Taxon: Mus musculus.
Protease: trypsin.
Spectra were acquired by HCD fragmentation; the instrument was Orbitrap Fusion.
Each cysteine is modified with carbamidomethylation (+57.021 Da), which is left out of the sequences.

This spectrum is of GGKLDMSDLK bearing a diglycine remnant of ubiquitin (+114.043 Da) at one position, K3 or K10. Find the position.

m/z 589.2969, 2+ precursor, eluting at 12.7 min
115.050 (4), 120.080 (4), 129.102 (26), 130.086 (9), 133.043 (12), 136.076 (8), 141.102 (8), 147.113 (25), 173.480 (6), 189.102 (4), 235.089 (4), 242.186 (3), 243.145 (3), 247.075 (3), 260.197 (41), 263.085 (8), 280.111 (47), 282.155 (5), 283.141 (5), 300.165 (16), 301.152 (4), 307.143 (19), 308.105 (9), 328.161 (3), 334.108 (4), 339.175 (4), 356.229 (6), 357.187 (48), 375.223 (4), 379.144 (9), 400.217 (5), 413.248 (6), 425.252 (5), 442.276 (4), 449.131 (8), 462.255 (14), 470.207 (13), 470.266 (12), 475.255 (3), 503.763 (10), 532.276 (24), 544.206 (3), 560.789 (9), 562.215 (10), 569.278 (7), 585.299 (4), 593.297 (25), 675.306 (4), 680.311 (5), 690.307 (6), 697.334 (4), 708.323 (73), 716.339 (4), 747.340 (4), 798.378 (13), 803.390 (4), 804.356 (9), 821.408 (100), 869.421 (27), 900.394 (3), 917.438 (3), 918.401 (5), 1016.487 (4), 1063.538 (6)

It sits on K3: GGK(gg)LDMSDLK. The signal assigned to b3 at 357.187, y6 at 708.323 and y7 at 821.408 is compatible with K3 and not with K10.

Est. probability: 0.99
Ion assignments:
| m/z | ion |
|---|---|
| 115.050 | b2 |
| 129.102 | y1-H2O |
| 130.086 | y1-NH3 |
| 147.113 | y1 |
| 242.186 | y2-H2O |
| 247.075 | internal DM |
| 260.197 | y2 |
| 300.165 | internal GK(gg) |
| 334.108 | internal DMS |
| 339.175 | b3-H2O |
| 356.229 | internal K(gg)L |
| 357.187 | b3 |
| 375.223 | y3 |
| 413.248 | internal GK(gg)L |
| 449.131 | internal DMSD |
| 462.255 | y4 |
| 532.276 | y8++ |
| 560.789 | y9++ |
| 585.299 | b5 |
| 593.297 | y5 |
| 690.307 | y6-H2O |
| 708.323 | y6 |
| 716.339 | b6 |
| 803.390 | y7-H2O |
| 821.408 | y7 |
| 900.394 | b8-H2O |
| 918.401 | b8 |
| 1063.538 | y8 |
Another precursor seems to contribute: CFATQVYCK, 2+, precursor 588.76. Ions: y2 307.143, b2 308.105, b3 379.144, y3 470.207, y4 569.278, y5 697.334, y6 798.378, y7 869.421, y8 1016.487